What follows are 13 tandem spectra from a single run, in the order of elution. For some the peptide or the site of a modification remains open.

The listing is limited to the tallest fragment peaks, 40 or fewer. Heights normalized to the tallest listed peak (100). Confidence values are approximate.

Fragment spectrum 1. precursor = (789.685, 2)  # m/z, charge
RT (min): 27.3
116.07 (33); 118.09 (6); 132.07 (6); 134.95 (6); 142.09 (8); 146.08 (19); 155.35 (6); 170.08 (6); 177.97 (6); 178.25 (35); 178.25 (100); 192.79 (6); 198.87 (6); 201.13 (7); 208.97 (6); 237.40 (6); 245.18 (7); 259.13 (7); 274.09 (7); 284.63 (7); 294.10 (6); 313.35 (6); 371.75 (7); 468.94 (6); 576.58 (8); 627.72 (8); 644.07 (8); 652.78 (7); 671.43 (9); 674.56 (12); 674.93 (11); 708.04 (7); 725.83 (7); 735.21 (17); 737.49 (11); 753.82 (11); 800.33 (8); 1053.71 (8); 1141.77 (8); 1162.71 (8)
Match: no reliable match

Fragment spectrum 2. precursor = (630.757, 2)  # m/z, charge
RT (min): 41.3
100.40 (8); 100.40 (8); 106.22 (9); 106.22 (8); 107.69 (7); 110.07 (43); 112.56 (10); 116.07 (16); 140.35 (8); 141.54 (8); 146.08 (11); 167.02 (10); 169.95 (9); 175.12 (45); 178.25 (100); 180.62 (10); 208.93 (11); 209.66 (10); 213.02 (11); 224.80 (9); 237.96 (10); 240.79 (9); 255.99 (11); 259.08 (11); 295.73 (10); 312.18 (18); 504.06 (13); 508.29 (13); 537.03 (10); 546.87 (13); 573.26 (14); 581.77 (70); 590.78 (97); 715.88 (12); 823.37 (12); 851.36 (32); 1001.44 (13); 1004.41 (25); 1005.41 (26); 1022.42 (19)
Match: unknown

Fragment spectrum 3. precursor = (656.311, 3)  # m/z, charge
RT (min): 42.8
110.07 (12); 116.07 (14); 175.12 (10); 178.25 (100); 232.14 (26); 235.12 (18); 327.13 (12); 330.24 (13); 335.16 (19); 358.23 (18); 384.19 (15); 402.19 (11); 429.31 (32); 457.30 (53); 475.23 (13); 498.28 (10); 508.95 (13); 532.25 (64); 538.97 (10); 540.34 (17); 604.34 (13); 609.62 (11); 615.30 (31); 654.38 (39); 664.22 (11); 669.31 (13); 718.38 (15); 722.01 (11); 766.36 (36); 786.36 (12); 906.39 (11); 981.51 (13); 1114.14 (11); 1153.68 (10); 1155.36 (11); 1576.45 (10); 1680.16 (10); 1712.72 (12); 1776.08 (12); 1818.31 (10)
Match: none found

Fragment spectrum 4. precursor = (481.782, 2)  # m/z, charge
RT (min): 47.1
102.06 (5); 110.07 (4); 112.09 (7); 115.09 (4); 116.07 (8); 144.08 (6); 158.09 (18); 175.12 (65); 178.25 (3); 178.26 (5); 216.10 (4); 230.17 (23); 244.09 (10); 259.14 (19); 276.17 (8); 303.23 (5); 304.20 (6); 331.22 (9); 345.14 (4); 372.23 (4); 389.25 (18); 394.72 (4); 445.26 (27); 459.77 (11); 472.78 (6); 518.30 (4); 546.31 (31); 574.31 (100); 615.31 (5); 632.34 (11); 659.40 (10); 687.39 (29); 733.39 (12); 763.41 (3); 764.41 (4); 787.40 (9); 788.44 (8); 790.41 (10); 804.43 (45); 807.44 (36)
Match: no reliable match

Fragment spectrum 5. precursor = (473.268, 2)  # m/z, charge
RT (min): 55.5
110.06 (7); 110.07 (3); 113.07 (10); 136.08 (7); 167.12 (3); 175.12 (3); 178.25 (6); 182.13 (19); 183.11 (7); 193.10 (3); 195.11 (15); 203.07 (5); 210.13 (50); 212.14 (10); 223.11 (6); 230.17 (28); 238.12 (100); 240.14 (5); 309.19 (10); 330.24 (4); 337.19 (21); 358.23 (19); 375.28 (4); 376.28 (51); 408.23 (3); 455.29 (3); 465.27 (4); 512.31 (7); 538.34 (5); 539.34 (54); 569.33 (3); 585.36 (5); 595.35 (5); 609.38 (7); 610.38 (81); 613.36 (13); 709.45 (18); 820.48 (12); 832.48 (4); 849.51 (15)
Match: unidentified

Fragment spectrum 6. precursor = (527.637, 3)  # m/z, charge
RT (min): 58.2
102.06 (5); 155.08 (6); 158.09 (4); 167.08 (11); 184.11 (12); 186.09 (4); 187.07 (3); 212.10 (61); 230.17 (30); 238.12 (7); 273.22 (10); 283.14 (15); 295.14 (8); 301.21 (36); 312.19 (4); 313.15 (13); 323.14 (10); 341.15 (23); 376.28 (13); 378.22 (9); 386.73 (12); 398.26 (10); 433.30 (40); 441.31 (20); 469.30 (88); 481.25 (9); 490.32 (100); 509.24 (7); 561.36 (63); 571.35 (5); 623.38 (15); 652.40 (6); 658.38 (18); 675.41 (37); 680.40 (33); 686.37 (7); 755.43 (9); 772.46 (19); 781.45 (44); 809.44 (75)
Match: (+229.16)-APAPGGEPNAGGK(+229.16) 0.99
Elemental formula: C63[13C]8H115N17[15N]2O21
Peaks accounted for:
102.06: immonium E
155.08: int. PG
158.09: int. NA-CO
184.11: int. PN-CO
186.09: int. NA
187.07: int. GE
212.10: int. PN
230.17: cleaved tag
273.22: a1
283.14: int. PNA
301.21: b1
323.14: int. EPN-H2O
341.15: int. EPN
376.28: y1
378.22: y6-NH3^2+
386.73: y6^2+
398.26: b2
433.30: y2
441.31: a3
469.30: b3
490.32: y3
509.24: int. PAPGGE
561.36: y4
623.38: b5
652.40: a6
658.38: y5-NH3
675.41: y5
680.40: b6
755.43: y6-NH3
772.46: y6
781.45: a7
809.44: b7

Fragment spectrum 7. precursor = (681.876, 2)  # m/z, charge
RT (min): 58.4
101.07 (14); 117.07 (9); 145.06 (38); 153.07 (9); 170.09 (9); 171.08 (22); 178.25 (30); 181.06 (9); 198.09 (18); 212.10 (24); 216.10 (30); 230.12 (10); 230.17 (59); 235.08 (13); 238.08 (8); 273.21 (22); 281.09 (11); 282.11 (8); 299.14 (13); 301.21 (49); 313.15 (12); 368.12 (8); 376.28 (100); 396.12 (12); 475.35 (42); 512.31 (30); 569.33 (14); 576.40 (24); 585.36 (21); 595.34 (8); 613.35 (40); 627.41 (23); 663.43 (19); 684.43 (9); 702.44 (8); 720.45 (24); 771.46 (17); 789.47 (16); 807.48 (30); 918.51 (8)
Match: unassigned

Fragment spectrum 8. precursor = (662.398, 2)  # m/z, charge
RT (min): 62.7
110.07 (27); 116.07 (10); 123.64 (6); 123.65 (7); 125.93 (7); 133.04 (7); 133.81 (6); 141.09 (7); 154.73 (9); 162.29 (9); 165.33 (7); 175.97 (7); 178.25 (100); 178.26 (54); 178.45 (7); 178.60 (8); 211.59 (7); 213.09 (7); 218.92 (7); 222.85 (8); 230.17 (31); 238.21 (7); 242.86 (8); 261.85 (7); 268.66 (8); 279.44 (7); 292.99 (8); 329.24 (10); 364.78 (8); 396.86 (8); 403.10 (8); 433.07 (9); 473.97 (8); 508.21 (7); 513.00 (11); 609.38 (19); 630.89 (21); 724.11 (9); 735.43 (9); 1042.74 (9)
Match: no reliable match

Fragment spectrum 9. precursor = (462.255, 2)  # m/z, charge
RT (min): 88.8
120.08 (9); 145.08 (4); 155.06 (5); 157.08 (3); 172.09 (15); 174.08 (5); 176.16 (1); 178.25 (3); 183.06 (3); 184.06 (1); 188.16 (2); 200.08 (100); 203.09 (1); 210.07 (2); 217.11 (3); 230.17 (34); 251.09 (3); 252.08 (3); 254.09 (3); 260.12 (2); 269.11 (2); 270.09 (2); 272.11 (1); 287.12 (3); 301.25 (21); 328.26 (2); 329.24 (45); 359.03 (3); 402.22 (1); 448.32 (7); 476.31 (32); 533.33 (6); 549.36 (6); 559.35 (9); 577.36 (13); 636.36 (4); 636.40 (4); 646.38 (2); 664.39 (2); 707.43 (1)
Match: no peptide assigned

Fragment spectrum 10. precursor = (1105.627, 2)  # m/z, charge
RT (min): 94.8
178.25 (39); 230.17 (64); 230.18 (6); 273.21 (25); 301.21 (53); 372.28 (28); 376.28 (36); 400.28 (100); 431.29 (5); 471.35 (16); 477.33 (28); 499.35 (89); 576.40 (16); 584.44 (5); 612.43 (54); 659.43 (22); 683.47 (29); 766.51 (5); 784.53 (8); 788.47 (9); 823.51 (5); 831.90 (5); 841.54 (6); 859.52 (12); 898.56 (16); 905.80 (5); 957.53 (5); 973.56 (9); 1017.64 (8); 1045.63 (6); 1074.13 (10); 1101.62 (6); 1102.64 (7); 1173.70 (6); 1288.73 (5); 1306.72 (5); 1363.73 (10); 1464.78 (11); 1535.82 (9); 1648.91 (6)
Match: (+229.16)-AVVLATGGFGANAEM(+15.99)VTK(+229.16) 0.99
Elemental formula: C92[13C]8H166N22[15N]2O29S
Peaks accounted for:
230.17: cleaved tag
273.21: a1
301.21: b1
372.28: a2
376.28: y1
400.28: b2
471.35: a3
477.33: y2
499.35: b3
576.40: y3
584.44: a4
612.43: b4
659.43: y4-CH4SO
683.47: b5
766.51: b6-H2O
784.53: b6
788.47: y5-CH4SO
841.54: b7
859.52: y6-CH4SO
898.56: b8
973.56: y7-CH4SO
1017.64: a9
1045.63: b9
1101.62: y9-CH4SO
1173.70: b11

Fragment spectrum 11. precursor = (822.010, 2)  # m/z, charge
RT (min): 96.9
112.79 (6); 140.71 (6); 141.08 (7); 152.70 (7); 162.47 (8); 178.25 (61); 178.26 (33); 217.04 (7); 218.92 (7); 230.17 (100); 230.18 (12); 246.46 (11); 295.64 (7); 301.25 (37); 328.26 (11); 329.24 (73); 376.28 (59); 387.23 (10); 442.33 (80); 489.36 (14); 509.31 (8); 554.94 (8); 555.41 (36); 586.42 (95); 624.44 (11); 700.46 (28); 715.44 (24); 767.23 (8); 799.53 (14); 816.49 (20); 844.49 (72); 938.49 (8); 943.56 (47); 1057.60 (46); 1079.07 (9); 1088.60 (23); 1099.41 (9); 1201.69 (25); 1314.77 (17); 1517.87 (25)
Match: (+229.16)-VIIC(+57.02)EVNPIK(+229.16) 0.99
Elemental formula: C69[13C]8H133N15[15N]2O19S
Peaks accounted for:
230.17: cleaved tag
301.25: a1
329.24: b1
376.28: y1
442.33: b2
489.36: y2
555.41: b3
586.42: y3
700.46: y4
715.44: b4
799.53: y5
816.49: a5
844.49: b5
943.56: b6
1057.60: b7
1088.60: y7
1201.69: y8
1314.77: y9

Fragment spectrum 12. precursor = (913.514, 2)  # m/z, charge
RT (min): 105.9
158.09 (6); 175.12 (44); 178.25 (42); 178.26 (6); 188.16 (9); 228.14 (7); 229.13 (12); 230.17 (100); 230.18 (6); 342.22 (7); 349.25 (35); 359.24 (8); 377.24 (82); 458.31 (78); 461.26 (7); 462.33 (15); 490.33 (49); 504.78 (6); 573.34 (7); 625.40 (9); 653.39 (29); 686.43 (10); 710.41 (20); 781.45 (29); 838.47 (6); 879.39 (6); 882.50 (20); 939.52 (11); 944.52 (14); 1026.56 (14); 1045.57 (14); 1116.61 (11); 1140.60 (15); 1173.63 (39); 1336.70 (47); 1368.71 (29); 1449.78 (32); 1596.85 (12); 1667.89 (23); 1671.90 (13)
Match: (+229.16)-FLYGATGSNLDVLAR 0.99
Elemental formula: C80[13C]4H133N20[15N]O24
Peaks accounted for:
158.09: y1-NH3
175.12: y1
228.14: int. NL
229.13: y2-NH3
230.17: cleaved tag
342.22: y3-NH3
349.25: a1
359.24: y3
377.24: b1
458.31: y4
462.33: a2
490.33: b2
573.34: y5
625.40: a3
653.39: b3
686.43: y6
710.41: b4
781.45: b5
882.50: b6
939.52: b7
944.52: y9
1026.56: b8
1045.57: y10
1116.61: y11
1140.60: b9
1173.63: y12
1336.70: y13
1368.71: b11
1449.78: y14

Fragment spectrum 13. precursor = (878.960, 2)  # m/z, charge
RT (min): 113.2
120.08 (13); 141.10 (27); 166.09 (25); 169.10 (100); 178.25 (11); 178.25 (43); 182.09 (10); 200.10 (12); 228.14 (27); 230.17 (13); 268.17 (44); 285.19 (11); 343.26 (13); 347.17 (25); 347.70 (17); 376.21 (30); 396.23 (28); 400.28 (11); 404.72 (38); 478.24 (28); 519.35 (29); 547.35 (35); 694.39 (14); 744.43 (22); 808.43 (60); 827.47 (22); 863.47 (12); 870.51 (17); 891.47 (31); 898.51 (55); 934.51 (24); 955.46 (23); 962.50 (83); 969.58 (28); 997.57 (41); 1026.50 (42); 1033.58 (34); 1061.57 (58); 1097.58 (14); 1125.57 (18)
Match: unknown

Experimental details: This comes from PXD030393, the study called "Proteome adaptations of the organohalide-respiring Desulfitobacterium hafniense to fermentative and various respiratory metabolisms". Sample species: Desulfitobacterium hafniense DCB-2. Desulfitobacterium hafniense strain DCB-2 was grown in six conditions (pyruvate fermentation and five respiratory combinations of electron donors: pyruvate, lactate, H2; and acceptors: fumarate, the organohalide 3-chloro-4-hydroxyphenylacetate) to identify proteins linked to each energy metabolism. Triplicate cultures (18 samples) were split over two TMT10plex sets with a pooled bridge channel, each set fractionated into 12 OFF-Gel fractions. Experimental condition: strain: DCB-2; material: cells; extract: OFF-Gel peptide fraction; fraction: 04. Proteolysis was carried out with trypsin. The spectra come from Orbitrap Fusion Lumos, and fragmentation was by HCD.